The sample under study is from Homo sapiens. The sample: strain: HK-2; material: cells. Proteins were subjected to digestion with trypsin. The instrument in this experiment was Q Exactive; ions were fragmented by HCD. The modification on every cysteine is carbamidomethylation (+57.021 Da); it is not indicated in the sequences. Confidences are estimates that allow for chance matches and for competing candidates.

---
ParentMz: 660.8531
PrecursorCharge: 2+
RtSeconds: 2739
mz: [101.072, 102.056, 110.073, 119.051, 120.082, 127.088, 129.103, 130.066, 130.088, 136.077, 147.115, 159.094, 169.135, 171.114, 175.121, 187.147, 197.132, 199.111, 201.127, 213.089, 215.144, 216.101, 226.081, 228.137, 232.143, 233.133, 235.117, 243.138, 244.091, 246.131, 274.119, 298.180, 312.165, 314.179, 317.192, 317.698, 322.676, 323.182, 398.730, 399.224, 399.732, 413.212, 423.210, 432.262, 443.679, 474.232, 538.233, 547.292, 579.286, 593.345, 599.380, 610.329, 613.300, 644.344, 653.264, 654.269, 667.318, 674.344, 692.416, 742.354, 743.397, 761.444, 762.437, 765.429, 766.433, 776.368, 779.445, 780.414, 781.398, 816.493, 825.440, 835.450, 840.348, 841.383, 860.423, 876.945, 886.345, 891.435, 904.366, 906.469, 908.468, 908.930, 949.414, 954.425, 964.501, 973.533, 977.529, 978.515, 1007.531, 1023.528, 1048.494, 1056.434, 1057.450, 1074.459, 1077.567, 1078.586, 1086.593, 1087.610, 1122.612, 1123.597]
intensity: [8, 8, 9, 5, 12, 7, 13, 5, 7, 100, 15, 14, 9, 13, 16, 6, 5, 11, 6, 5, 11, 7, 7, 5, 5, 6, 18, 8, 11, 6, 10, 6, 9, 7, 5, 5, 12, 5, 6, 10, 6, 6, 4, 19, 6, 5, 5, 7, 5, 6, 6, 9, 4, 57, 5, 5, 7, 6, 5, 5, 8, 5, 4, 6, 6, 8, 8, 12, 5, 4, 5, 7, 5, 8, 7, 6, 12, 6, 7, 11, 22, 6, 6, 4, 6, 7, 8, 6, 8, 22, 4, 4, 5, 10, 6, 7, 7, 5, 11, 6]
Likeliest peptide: TPVDESVTFIGR (confidence 0.98)
Modified residues: none | Molecular formula: C58H93N15O20 | Calculated mass: 1319.6721 Da | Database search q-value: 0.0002 | From protein: WASH complex subunit 5 (WASHC5, Q12768) | Species: Homo sapiens | Order not shown by the fragments: T8-I10
Peak annotations: 102.056 = Imm-E; 120.082 = Imm-F; 171.114 = a2; 175.121 = y1; 199.111 = b2; 232.143 = y2; 298.180 = b3; 413.212 = b4; 593.345 = y5; 610.329 = y11^2; 692.416 = y6; 761.444 = y7-H2O; 762.437 = y7-NH3; 779.445 = y7; 1023.528 = y9; 1122.612 = y10